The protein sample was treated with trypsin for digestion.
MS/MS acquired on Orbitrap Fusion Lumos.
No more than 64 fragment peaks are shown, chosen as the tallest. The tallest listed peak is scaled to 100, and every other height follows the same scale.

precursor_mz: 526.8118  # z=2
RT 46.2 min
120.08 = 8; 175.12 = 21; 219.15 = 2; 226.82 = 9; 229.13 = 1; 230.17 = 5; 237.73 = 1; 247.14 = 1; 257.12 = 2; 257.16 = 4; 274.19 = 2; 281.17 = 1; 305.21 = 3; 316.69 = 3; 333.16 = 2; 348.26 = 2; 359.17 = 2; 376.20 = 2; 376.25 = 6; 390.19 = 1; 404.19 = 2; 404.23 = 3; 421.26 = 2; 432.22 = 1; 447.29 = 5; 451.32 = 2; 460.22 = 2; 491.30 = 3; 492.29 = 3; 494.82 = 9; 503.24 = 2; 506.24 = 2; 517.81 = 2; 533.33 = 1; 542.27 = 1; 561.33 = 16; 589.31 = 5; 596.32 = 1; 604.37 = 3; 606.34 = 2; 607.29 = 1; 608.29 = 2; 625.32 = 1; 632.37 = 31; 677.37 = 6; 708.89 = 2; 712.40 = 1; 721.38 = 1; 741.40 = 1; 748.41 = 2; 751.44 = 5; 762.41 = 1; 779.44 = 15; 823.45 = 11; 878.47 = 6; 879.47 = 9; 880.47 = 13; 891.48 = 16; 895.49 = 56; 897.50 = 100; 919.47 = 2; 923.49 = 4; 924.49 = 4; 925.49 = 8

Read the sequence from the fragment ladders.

Precursor (2+) at m/z 526.8118: neutral mass 1051.609 Da.

The y ladder begins at 19.018 (water plus a proton) and is read from the C-terminus:
y1 175.12: +156.10 = R
y2 274.19: +99.07 = V
y3 421.26: +147.07 = F
y4 492.29: +71.03 = A
y5 606.34: +114.05 = N
y6 677.37: +71.03 = A
Spacing between the final y ion and MH+: 375.25 = A with the terminal +304.21

b ions read from the N-terminal end; the starting point is a proton (1.007):
b1 376.25: +375.24 = A with the terminal +304.21
b2 447.29: +71.04 = A
b3 561.33: +114.04 = N
b4 632.37: +71.04 = A
b5 779.44: +147.07 = F
From the last b ion up to MH+ less water: 255.17 = possibly R + V

The peptide comes out as (tmtpro)-AANAFVR, calculated mass 1051.610 Da.

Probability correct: 99%
Peak identities: y1 175.12; y2 274.19; y3 421.26; y4 492.29; y5 606.34; y6 677.37; b1 376.25; b2 447.29; b3 561.33; b4 632.37; b5 779.44; y2-NH3 257.16; y3-NH3 404.23; y5-NH3 589.31; b5-NH3 762.41; a1 348.26; a3 533.33; a4 604.37; a5 751.44; parent-H2O²⁺ 517.81; int. ANA 257.12; int. NAF 333.16; int. ANAF 404.19; int. NAFV 432.22; imm. F 120.08; whole tag 305.21